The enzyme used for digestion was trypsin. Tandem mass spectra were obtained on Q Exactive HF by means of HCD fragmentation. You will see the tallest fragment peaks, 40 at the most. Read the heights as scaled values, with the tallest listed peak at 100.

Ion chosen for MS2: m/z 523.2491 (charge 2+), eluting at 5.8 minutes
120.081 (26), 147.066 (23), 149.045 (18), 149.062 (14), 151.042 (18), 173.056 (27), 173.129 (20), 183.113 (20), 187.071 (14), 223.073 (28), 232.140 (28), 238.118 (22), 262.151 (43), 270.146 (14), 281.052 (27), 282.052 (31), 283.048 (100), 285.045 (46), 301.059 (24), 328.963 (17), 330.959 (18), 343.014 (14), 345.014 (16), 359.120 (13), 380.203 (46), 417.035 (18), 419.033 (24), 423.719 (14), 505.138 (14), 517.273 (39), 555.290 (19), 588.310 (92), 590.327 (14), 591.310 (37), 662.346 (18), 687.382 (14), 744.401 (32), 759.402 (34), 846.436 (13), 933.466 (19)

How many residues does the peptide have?
Number of residues: 11.

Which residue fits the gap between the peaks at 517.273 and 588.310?
Measured gap 71.037 versus residue mass 71.037: a match to alanine (A).

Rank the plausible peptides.
GDEGVAGLDGR
Posterior probability: 99%

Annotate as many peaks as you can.
b2 (173.056), y2 (232.140), b4 (359.120), y5 (517.273), y6 (588.310), y7 (687.382), y8 (744.401)